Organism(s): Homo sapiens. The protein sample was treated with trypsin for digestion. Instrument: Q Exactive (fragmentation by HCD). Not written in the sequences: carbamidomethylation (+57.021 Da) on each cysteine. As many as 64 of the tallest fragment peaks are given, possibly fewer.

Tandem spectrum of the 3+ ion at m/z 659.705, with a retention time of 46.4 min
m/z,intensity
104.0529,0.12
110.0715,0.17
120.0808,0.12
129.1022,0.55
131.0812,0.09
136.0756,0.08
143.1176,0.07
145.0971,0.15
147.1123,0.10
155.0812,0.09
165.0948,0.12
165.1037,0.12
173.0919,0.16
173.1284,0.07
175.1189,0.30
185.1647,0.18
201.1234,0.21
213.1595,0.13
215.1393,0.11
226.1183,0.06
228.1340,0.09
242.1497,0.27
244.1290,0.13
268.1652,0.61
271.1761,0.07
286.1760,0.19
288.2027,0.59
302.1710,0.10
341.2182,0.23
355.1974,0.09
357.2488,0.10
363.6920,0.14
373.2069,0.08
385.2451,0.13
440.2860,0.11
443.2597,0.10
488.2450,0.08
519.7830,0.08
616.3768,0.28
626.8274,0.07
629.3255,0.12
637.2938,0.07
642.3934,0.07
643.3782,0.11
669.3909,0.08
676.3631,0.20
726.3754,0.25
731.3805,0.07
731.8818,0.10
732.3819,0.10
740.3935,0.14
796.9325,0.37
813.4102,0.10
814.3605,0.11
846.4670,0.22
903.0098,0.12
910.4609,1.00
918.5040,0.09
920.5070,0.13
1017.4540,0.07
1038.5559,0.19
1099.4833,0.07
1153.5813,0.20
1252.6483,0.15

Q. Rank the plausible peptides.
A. ATLVLQVVDKPSPPQ[Deamidated]DLR
Probability correct: 0.95

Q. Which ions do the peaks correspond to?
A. {"y8": 910.4609, "b3-H2O": 268.1652, "y2": 288.2027, "y14++": 796.9325, "y1": 175.1189, "int. LQ": 242.1497, "y6": 726.3754, "int. VLQ": 341.2182, "y15++": 846.4670, "y12++": 676.3631, "y10": 1153.5813, "y9": 1038.5559, "b3": 286.1760, "int. LV-CO": 185.1647, "b2": 173.0919, "y11": 1252.6483, "a2": 145.0971, "y6++": 363.6920, "y13++": 740.3935, "int. DK": 244.1290, "b4": 385.2451, "int. LV": 213.1595, "y5": 629.3255, "y16++": 903.0098, "int. TL": 215.1393, "int. VLQV": 440.2860, "y7": 813.4102, "a4": 357.2488, "y13-NH3++ isotope": 732.3819, "y13-NH3++": 731.8818, "b2-H2O": 155.0812, "int. QV": 228.1340, "y9++": 519.7830, "y2-NH3": 271.1761, "y11++": 626.8274, "y13-H2O++": 731.3805}

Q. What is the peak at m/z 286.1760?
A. The peak at m/z 286.1760 belongs to b3, i.e. the first 3 residues (ATL), charge 1+.

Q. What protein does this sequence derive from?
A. Myosin-binding protein C, cardiac-type (MYBPC3, Q14896), residues 1056 to 1073.

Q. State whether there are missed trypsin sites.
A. None were missed.